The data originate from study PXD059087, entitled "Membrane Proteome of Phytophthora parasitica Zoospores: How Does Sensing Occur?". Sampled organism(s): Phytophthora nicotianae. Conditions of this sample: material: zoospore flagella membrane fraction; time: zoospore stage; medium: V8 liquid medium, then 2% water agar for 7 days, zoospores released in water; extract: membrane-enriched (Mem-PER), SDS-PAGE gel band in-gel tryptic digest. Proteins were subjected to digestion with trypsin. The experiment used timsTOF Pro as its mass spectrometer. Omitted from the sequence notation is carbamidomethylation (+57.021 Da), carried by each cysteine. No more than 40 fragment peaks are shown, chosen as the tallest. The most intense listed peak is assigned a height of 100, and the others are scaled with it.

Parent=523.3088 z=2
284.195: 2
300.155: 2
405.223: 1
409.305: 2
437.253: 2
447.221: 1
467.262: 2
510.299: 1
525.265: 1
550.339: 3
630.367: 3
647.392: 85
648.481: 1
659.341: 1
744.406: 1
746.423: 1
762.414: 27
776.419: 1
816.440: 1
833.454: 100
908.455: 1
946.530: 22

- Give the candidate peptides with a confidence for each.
  VLADPLYVR, 0.99

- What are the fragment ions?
  284.195 = b3+; 300.155 = int LAD; 437.253 = y3+; 550.339 = y4+; 630.367 = y5-NH3+; 647.392 = y5+; 744.406 = y6-H2O+; 762.414 = y6+; 816.440 = y7-NH3+; 833.454 = y7+; 946.530 = y8+

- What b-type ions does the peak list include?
  b3.